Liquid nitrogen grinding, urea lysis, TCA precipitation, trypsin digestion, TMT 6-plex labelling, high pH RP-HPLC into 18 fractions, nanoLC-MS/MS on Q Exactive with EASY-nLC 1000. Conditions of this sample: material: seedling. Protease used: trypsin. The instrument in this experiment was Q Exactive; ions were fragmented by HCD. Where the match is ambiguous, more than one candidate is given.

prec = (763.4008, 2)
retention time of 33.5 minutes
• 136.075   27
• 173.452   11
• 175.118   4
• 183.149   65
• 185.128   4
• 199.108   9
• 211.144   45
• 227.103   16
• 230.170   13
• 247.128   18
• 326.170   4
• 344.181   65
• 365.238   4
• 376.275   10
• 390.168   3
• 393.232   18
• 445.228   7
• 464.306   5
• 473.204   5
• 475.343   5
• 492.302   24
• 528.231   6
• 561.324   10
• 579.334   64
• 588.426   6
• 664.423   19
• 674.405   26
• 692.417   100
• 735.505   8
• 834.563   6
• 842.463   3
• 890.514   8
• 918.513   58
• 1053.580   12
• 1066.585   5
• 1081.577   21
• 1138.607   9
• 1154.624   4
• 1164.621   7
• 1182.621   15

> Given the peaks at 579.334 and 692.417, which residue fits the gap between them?
Gap: 113.083 | Match: leucine or isoleucine (L/I) | Residue mass: 113.084

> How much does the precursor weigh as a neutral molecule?
The calculation (m/z − 1.00728) × 2 returns 1524.787 Da.

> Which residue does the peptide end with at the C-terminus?
D (aspartate).

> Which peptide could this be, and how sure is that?
[+229.1629]-YVSLPEYTPLD
Match probability: 0.99
Next best: n/a

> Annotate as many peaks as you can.
247.128 → y2
344.181 → y3
445.228 → y4
393.232 → b1
492.302 → b2
579.334 → b3
692.417 → b4
918.513 → b6
1081.577 → b7
1182.621 → b8
326.170 → y3-18
561.324 → b3-18
674.405 → b4-18
1164.621 → b8-18
365.238 → a1
464.306 → a2
664.423 → a4
890.514 → a6
1053.580 → a7
1154.624 → a8
183.149 → internal LP-28
199.108 → internal TP
211.144 → internal LP
227.103 → internal PE
390.168 → internal PEY
136.075 → immonium Y
230.170 → intact tag